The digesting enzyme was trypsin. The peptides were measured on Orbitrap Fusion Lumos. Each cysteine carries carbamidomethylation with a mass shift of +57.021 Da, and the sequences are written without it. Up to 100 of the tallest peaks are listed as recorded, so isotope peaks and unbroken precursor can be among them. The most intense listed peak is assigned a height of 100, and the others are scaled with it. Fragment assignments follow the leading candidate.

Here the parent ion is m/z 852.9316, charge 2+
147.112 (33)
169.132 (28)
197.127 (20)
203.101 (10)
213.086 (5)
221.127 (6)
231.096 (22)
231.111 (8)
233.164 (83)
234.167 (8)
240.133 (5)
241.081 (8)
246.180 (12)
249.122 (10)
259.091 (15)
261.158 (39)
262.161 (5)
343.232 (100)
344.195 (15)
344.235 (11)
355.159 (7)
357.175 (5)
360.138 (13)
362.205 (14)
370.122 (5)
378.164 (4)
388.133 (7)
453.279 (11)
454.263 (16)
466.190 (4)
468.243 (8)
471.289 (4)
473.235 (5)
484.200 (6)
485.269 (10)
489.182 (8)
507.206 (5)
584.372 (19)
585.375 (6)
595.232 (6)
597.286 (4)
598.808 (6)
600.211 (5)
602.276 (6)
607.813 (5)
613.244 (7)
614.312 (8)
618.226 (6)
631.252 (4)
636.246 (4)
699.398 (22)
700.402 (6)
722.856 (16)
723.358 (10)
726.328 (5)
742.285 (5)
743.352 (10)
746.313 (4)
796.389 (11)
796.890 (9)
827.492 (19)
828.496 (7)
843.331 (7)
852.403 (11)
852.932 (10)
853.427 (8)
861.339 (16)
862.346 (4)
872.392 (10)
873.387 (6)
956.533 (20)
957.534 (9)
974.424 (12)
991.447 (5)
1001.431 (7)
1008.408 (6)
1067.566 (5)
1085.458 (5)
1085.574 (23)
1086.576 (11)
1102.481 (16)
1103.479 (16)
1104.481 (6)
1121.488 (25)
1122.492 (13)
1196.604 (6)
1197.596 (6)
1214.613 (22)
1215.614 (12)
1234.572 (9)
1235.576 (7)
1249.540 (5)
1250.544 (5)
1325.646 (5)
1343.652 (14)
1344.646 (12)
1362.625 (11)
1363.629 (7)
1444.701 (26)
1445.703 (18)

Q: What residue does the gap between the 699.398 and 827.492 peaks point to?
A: gap=128.094; residue=lysine (K); residue mass=128.095

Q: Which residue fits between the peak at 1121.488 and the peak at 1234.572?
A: Observed difference: 113.084. Matching residue: leucine or isoleucine (L/I). Residue mass: 113.084.

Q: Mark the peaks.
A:
147.112	y1+
169.132	internal-PV-CO
197.127	internal-PV
203.101	internal-TE-CO
213.086	internal-TE-H2O
221.127	internal-FT-CO
231.096	internal-TE
231.111	internal-FT-H2O
233.164	a2+
234.167	a2+ isotope
241.081	internal-EE-H2O
246.180	y2+
249.122	internal-FT
259.091	internal-EE
261.158	b2+
262.161	b2+ isotope
343.232	y3+
344.195	b3-H2O+
344.235	y3+ isotope
357.175	internal-DLQ
360.138	internal-TEE
362.205	b3+
370.122	internal-EEE-H2O
378.164	internal-FTE
388.133	internal-EEE
453.279	y4-H2O+
454.263	y4-NH3+
471.289	y4+
473.235	b4-H2O+
485.269	internal-KDLQ
489.182	internal-TEEE
507.206	internal-FTEE
584.372	y5+
585.375	y5+ isotope
598.808	y10-H2O++
602.276	b5-H2O+
607.813	y10++
699.398	y6+
700.402	y6+ isotope
722.856	y12++
723.358	y12++ isotope
796.389	y13++
796.890	y13++ isotope
827.492	y7+
828.496	y7+ isotope
852.932	prec++
853.427	prec++ isotope
956.533	y8+
957.534	y8+ isotope
1067.566	y9-H2O+
1085.574	y9+
1086.576	y9+ isotope
1121.488	b9+
1122.492	b9+ isotope
1196.604	y10-H2O+
1197.596	y10-NH3+
1214.613	y10+
1215.614	y10+ isotope
1234.572	b10+
1235.576	b10+ isotope
1325.646	y11-H2O+
1343.652	y11+
1344.646	y11+ isotope
1362.625	b11+
1363.629	b11+ isotope
1444.701	y12+
1445.703	y12+ isotope

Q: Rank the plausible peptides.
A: IFTEEEEKDLQPVK, very strong, 99%

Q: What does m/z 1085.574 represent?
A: That peak, m/z 1085.574, is y9+: the last 9 residues (EEKDLQPVK), charge 1+.

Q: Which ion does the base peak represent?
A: It is y3+ at m/z 343.232: the last 3 residues (PVK), charge 1+.